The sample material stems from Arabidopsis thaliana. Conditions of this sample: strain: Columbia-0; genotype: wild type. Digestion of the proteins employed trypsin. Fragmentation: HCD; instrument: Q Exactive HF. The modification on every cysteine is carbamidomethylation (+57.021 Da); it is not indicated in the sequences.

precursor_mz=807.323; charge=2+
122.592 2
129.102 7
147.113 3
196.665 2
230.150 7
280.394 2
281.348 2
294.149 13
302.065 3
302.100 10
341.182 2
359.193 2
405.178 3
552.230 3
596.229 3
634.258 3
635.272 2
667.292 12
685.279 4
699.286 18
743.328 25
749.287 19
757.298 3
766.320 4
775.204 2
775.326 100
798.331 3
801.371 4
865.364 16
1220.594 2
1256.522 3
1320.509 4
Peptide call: TDGGM(ox)RDPSEEEM(ox)K
P(correct): 99%
Alternative assignments: -
Modified residues: oxidation on M5 and oxidation on M13; Formula: C61H100N18O29S2; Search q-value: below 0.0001; Measured neutral mass: 1612.631 Da; Order taken from the database: T1-D2, G3-R6, P8-E10
Marked peaks: y1-H2O 129.102, y1 147.113, y2-CH4SO 230.150, y2 294.149, y3-CH4SO 359.193, y3-H2O 405.178, y4 552.230, b11++ 596.229, b6 634.258, y12++ 699.286, b7 749.287, precursor-CH4SO++ 775.326, precursor-H2O++ 798.331, y7 865.364, b12 1320.509